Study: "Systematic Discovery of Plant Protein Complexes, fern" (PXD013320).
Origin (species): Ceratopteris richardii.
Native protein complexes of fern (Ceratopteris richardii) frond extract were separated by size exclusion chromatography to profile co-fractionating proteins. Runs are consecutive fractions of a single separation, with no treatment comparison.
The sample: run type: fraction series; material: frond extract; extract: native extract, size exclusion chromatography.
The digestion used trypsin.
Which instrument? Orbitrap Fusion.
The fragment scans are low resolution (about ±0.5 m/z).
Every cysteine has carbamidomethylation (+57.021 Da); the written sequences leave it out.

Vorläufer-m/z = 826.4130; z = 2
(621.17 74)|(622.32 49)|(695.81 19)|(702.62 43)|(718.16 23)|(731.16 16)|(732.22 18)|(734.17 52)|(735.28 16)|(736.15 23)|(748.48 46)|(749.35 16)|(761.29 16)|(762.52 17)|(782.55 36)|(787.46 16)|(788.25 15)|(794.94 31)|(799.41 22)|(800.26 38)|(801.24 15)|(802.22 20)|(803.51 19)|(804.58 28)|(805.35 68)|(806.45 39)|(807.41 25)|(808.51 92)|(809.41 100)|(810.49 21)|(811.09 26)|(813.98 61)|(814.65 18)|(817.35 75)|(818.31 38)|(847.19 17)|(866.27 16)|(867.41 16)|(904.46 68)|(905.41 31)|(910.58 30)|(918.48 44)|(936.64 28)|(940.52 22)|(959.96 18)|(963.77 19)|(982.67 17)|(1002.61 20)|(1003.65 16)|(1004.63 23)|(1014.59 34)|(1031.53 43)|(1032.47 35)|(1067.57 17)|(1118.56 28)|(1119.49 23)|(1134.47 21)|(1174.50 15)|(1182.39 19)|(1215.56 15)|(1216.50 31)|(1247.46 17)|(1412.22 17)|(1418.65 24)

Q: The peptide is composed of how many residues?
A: A total of 15 residues.

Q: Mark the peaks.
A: 817.35 -> precursor-18^2+; 621.17 -> y6; 805.35 -> y8; 904.46 -> y9; 734.17 -> y7; 748.48 -> b6; 918.48 -> b8; 1031.53 -> b9; 806.45 -> y8 isotope; 1032.47 -> b9 isotope; 905.41 -> y9 isotope; 1118.56 -> b10; 1418.65 -> b13; 1119.49 -> b10 isotope; 749.35 -> b6 isotope; 735.28 -> y7 isotope; 1215.56 -> b11-17

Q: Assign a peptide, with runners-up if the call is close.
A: YLEENVVALSNGESK, 99%

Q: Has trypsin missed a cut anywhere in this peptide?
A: No missed cleavages.